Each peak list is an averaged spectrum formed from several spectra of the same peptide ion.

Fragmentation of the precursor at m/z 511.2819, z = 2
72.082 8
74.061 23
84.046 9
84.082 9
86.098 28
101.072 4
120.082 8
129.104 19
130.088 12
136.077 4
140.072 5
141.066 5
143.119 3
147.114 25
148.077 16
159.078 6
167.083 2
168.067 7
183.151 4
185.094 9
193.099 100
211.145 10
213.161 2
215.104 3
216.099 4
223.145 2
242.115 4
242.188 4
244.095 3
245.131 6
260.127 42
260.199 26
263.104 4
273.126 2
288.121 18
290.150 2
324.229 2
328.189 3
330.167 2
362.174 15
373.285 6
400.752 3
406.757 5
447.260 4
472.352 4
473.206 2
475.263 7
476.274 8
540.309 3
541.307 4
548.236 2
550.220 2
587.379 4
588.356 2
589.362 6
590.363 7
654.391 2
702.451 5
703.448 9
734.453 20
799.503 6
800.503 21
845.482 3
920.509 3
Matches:
1. (+57.02)-TEFDVILK (98%)
PTMs: carbamidomethylation on the N-terminus
Formula: C47H76N10O15
Monoisotopic mass: 1020.5492 Da
Bond coverage: 7 of 7
Taxon: Escherichia coli
What each peak is: 72.08 imm(V), 74.06 imm(T), 84.05 imm(E-H2O), 84.08 imm(K-NH3), 86.10 imm(L/I), 120.08 imm(F), 129.10 y1-H2O, 130.09 y1-NH3, 147.11 y1, 159.08 b1, 242.19 y2-H2O, 260.13 a2, 260.20 y2, 288.12 b2, 328.19 internal DVI, 362.17 internal FDV, 373.29 y3, 472.35 y4, 475.26 internal FDVI, 550.22 b4, 587.38 y5, 734.45 y6, 845.48 y7-H2O

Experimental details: Sample source (organism): Escherichia coli. Fragmentation mode: HCD.